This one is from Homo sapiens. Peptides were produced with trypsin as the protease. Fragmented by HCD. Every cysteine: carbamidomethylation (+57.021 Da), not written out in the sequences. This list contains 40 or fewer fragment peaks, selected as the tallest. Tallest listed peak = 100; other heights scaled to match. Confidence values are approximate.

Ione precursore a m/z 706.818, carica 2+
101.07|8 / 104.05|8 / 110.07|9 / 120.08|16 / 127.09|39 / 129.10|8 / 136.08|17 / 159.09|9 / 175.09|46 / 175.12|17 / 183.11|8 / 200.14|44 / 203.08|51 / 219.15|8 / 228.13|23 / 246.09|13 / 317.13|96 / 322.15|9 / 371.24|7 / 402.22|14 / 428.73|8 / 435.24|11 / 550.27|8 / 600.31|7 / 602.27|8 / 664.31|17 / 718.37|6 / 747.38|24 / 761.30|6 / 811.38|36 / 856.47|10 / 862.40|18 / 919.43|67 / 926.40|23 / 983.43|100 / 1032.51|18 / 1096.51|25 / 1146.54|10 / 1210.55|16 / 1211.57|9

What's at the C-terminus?
Arginine, i.e. R.

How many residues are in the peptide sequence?
12 amino acid residues.

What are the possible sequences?
AMNLGDFNDIM(+15.99)R
Reliability: 99%

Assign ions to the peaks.
983.43 y8 | 317.13 b3 | 919.43 y8-CH4SO | 203.08 b2 | 175.09 a2 | 200.14 internal NL-CO | 811.38 y6 | 1096.51 y9 | 747.38 y6-CH4SO | 926.40 y7 | 228.13 internal NL | 862.40 y7-CH4SO | 1032.51 y9-CH4SO | 664.31 y5 | 175.12 y1 | 1210.55 y10 | 120.08 imm(F) | 246.09 internal MN | 435.24 y3 | 322.15 y2 | 550.27 y4 | 104.05 imm(M) | 602.27 b6 | 371.24 y3-CH4SO | 600.31 y5-CH4SO

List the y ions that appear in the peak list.
y1, y2, y3, y4, y5, y6, y7, y8, y9 and y10.

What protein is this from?
Trinucleotide repeat-containing gene 6B protein (TNRC6B, Q9UPQ9), residues 1101 to 1112.